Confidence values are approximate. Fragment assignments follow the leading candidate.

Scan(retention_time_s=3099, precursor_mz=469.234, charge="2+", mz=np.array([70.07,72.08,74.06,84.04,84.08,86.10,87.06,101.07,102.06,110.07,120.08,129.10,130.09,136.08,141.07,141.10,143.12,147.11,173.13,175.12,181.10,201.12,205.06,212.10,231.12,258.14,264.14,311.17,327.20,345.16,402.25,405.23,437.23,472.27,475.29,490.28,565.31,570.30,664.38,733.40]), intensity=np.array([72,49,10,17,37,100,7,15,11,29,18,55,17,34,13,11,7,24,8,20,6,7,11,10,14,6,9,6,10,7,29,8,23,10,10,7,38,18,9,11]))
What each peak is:
mz,ion
175.12,y1 +R
402.25,y4 +GLG
565.31,y5 +Y
664.38,y6 +V
733.40,y7 +S[Dehydrated]
205.06,b2 +GM[Oxidation]
141.07,b2-CH4SO
437.23,precursor-CH4SO++
72.08,immonium V
86.10,immonium L/I
136.08,immonium Y
Peptide call: GM[Oxidation]S[Dehydrated]VYGLGR
Probability correct: 0.90
Calculated monoisotopic mass: 936.4487 Da
Explained intensity: 42%
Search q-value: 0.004
Protein match: Calponin-3 (CNN3, Q15417)
Taxon: Homo sapiens
Observed mass: 936.453 Da
Residues whose order the peaks leave open: G1-M2, G6-G8

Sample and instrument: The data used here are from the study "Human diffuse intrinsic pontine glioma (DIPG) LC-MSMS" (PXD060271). The sample was sourced from Homo sapiens. Digested with trypsin. Tandem mass spectra were obtained on Q Exactive HF by means of HCD fragmentation.